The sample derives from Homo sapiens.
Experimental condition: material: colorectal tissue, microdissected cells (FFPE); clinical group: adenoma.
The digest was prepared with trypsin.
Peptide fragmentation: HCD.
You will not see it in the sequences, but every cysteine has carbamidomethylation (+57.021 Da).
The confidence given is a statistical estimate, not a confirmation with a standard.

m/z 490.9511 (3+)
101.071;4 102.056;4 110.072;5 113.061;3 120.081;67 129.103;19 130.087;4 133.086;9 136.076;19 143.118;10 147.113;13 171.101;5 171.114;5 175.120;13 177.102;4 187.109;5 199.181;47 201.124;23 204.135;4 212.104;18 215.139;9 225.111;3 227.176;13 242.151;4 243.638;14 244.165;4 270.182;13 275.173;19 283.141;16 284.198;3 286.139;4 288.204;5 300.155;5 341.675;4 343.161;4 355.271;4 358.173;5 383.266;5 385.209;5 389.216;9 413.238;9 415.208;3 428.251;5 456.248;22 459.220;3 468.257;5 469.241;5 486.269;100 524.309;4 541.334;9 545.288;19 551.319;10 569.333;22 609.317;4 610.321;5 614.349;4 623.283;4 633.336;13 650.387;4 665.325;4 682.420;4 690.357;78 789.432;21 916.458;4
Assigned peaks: 120.081 imm. F | 129.103 y1-18 | 130.087 y1-17 | 143.118 internal GL-28 | 147.113 y1 | 171.114 internal GL | 187.109 y2-17 | 199.181 a2 | 204.135 y2 | 212.104 internal PN | 227.176 b2 | 243.638 y5^2 | 270.182 internal VGL | 275.173 y3 | 283.141 internal PNA | 286.139 internal ADV | 300.155 internal IAD | 343.161 internal ADVG | 385.209 internal DVGL | 389.216 y4 | 413.238 b4 | 469.241 y5-17 | 486.269 y5 | 541.334 a6 | 551.319 b6-18 | 569.333 b6 | 633.336 y6 | 682.420 b7 | 690.357 y7 | 789.432 y8
Suggested sequence: LIADVGLVGFPNAGK - 0.99
Calculated monoisotopic mass: 1469.8242 Da; Error: +4.9 ppm; Intensity explained: 71%; Backbone bonds with an ion: 11 of 14; Species: Homo sapiens; Order taken from the database: A3-D4, V5-G6